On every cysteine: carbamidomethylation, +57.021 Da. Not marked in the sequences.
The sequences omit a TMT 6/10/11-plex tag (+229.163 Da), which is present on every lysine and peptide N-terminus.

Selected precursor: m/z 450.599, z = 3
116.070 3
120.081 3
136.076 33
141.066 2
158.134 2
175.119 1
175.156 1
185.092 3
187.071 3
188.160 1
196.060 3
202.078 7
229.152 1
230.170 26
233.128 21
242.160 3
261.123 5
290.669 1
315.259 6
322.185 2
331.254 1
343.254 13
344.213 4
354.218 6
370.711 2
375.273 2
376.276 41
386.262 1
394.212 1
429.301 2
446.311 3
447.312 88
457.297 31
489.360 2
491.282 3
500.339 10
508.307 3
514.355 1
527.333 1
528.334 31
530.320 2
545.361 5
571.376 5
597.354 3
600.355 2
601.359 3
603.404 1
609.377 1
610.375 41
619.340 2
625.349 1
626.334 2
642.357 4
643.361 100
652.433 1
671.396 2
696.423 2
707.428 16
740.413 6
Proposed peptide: INADPYAK
How sure: very strong
Modifications: only the fixed ones
Share of listed intensity explained: 84%
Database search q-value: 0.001
Precursor neutral mass: 1348.775 Da
Stretches of unproven order: none
Peaks accounted for:
643.361: b4
447.312: y2
610.375: y3
376.276: y1
136.076: Imm-Y
528.334: b3
457.297: b2
230.170: cleaved tag
233.128: PY-CO internal
707.428: y4
343.254: b1
500.339: a3
315.259: a1
354.218: y4^2
740.413: b5
261.123: PY internal
187.071: AD internal
429.301: a2
626.334: b4-NH3
625.349: b4-H2O

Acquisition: The analysed material came from Chryseobacterium sp. P567. Recorded for this sample: strain: WX1; material: cells; time: 24 h; medium: doxycycline degradation medium. Protein cleavage by trypsin. Fragmentation was carried out by HCD, with Orbitrap Exploris 480 as the instrument.